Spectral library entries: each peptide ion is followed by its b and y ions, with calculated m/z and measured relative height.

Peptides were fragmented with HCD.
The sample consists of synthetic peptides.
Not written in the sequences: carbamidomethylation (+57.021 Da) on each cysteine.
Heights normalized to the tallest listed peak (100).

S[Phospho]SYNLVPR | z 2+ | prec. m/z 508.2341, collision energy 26
(175.119,5.0%) y1
(255.038,2.0%) b2
(272.172,47.0%) y2
(371.240,34.0%) y3
(381.219,5.0%) y6^2+
(418.101,4.0%) b3
(484.324,21.0%) y4
(532.144,3.0%) b4
(598.367,100.0%) y5
(645.228,7.0%) b5
(761.430,10.0%) y6
(848.462,4.0%) y7

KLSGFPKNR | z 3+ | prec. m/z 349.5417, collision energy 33
(175.119,15.0%) y1
(257.658,33.0%) y4^2+
(289.162,19.0%) y2
(331.193,6.0%) y5^2+
(359.703,5.0%) y6^2+
(386.240,3.0%) b4
(403.219,18.0%) y7^2+
(417.257,34.0%) y3
(459.761,6.0%) y8^2+
(514.310,100.0%) y4
(533.308,2.0%) b5
(661.378,5.0%) y5
(718.399,19.0%) y6
(805.432,24.0%) y7

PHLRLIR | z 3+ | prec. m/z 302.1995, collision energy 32
(175.119,75.5%) y1
(235.119,18.4%) b2
(279.198,6.1%) y4^2+
(288.203,18.4%) y2
(335.740,71.4%) y5^2+
(401.287,36.7%) y3
(404.269,100.0%) y6^2+

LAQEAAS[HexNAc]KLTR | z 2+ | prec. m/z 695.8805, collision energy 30
(175.119,34.0%) y1
(185.128,72.0%) b2
(276.167,37.0%) y2
(313.187,88.0%) b3
(389.251,41.0%) y3
(442.230,45.0%) b4
(513.267,28.0%) b5
(517.346,32.0%) y4
(584.304,16.0%) b6
(603.820,36.0%) y9^2+
(639.338,15.0%) y10^2+
(807.457,33.0%) y5
(878.494,72.0%) y6
(949.531,98.0%) y7
(1078.574,100.0%) y8
(1206.632,37.0%) y9
(1277.670,5.0%) y10

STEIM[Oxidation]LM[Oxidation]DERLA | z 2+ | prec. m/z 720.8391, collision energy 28
(189.087,40.0%) b2
(203.139,10.0%) y2
(318.130,100.0%) b3
(359.240,29.0%) y3
(431.214,30.0%) b4
(432.218,15.0%) y7^2+
(488.283,33.0%) y4
(505.736,10.0%) y8^2+
(562.278,11.0%) y9^2+
(578.249,22.0%) b5
(603.310,35.0%) y5
(750.345,51.0%) y6
(863.429,58.0%) y7
(1010.465,42.0%) y8
(1252.591,6.0%) y10

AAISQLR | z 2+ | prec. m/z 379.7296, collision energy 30
(143.081,12.0%) b2
(175.119,11.0%) y1
(256.166,1.0%) b3
(288.203,4.0%) y2
(308.692,1.0%) y5^2+
(416.262,11.0%) y3
(503.294,100.0%) y4
(616.378,56.0%) y5
(687.415,11.0%) y6

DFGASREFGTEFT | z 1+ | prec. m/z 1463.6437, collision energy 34
(120.066,5.0%) y1
(263.103,23.0%) b2
(267.134,16.0%) y2
(320.124,84.0%) b3
(391.161,62.0%) b4
(478.193,27.0%) b5
(634.294,100.0%) b6
(701.314,25.0%) y6
(763.337,51.0%) b7
(830.357,12.0%) y7
(910.405,10.0%) b8
(967.427,11.0%) b9
(986.458,25.0%) y8
(1068.474,8.0%) b10
(1073.490,8.0%) y9
(1144.527,6.0%) y10
(1197.517,40.0%) b11
(1201.548,8.0%) y11
(1348.617,55.0%) y12

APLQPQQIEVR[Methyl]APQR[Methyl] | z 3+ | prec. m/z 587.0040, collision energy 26
(169.097,5.0%) b2
(282.181,4.0%) b3
(377.738,6.0%) y6^2+
(410.240,13.0%) b4
(442.259,1.0%) y7^2+
(562.830,1.0%) y9^2+
(626.860,1.0%) y10^2+
(675.386,100.0%) y11^2+
(739.415,18.0%) y12^2+
(795.957,17.0%) y13^2+
(844.484,1.0%) y14^2+
(1005.536,1.0%) b9

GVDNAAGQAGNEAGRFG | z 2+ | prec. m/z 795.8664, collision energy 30
(157.097,8.0%) b2
(223.108,4.0%) y2
(272.124,9.0%) b3
(379.209,5.0%) y3
(386.167,7.0%) b4
(436.230,29.0%) y4
(457.204,31.0%) b5
(507.267,24.0%) y5
(528.241,10.0%) b6
(532.249,2.0%) y11^2+
(585.263,8.0%) b7
(636.310,11.0%) y6
(713.321,3.0%) b8
(750.353,14.0%) y7
(767.356,5.0%) y16^2+
(784.358,4.0%) b9
(807.374,64.0%) y8
(841.380,5.0%) b10
(878.411,70.0%) y9
(1006.470,22.0%) y10
(1063.492,100.0%) y11
(1134.529,71.0%) y12
(1205.566,16.0%) y13
(1319.609,3.0%) y14
(1434.636,3.0%) y15

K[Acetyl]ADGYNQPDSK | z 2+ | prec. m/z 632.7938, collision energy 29
(147.113,8.0%) y1
(234.145,30.0%) y2
(242.150,40.0%) b2
(349.172,5.0%) y3
(357.177,22.0%) b3
(414.198,7.0%) b4
(446.225,85.0%) y4
(574.283,7.0%) y5
(577.262,6.0%) b5
(688.326,24.0%) y6
(691.305,6.0%) b6
(819.363,14.0%) b7
(851.389,8.0%) y7
(908.411,36.0%) y8
(1023.438,100.0%) y9
(1094.475,33.0%) y10

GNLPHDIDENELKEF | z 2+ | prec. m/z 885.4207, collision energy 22
(172.072,9.0%) b2
(285.156,5.0%) b3
(295.129,4.0%) y2
(423.224,17.0%) y3
(519.267,5.0%) b5
(536.308,10.0%) y4
(617.770,8.0%) b11^2+
(634.294,7.0%) b6
(674.312,6.0%) b12^2+
(694.820,5.0%) y11^2+
(738.360,15.0%) b13^2+
(743.346,90.0%) y12^2+
(747.378,9.0%) b7
(779.393,4.0%) y6
(799.888,14.0%) y13^2+
(802.881,100.0%) b14^2+
(862.405,13.0%) b8
(908.436,11.0%) y7
(991.448,5.0%) b9
(1023.463,7.0%) y8
(1105.491,3.0%) b10
(1136.547,3.0%) y9
(1234.533,16.0%) b11
(1251.574,6.0%) y10
(1347.618,31.0%) b12
(1388.633,4.0%) y11
(1485.686,7.0%) y12

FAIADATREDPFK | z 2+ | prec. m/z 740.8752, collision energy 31
(147.113,21.0%) y1
(219.113,45.0%) b2
(294.181,17.0%) y2
(332.197,15.0%) b3
(391.234,88.0%) y3
(403.234,3.0%) b4
(482.248,5.0%) y8^2+
(488.248,1.0%) b9^2+
(506.261,5.0%) y4
(518.261,3.0%) b5
(539.762,2.0%) y9^2+
(545.762,4.0%) b10^2+
(575.280,7.0%) y10^2+
(631.822,21.0%) y11^2+
(635.304,1.0%) y5
(667.341,11.0%) y12^2+
(791.405,2.0%) y6
(846.447,3.0%) b8
(892.452,7.0%) y7
(963.489,17.0%) y8
(975.489,5.0%) b9
(1078.516,24.0%) y9
(1090.516,100.0%) b10
(1149.553,44.0%) y10
(1187.569,3.0%) b11
(1262.638,13.0%) y11
(1333.675,3.0%) y12
(1334.638,9.0%) b12

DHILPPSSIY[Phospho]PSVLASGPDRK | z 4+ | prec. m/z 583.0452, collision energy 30
(147.113,12.0%) y1
(253.093,29.0%) b2
(258.150,3.0%) y4^2+
(286.661,5.0%) y5^2+
(288.661,12.0%) b5^2+
(303.214,9.0%) y2
(330.177,12.0%) y6^2+
(337.187,5.0%) b6^2+
(365.696,10.0%) y7^2+
(366.177,44.0%) b3
(376.212,4.0%) y11^3+
(422.238,9.0%) y8^2+
(479.261,100.0%) b4
(494.917,20.0%) y13^3+
(515.294,21.0%) y4
(523.927,19.0%) y14^3+
(563.814,70.0%) y11^2+
(572.315,26.0%) y5
(576.314,41.0%) b5
(585.289,6.0%) y16^3+
(617.640,9.0%) y17^3+
(659.347,50.0%) y6
(673.367,4.0%) b6
(685.329,55.0%) y12^2+
(730.384,42.0%) y7
(741.871,11.0%) y13^2+
(760.399,8.0%) b7
(785.387,14.0%) y14^2+
(828.903,17.0%) y15^2+
(843.468,25.0%) y8
(847.431,11.0%) b8
(877.430,6.0%) y16^2+
(1126.621,16.0%) y11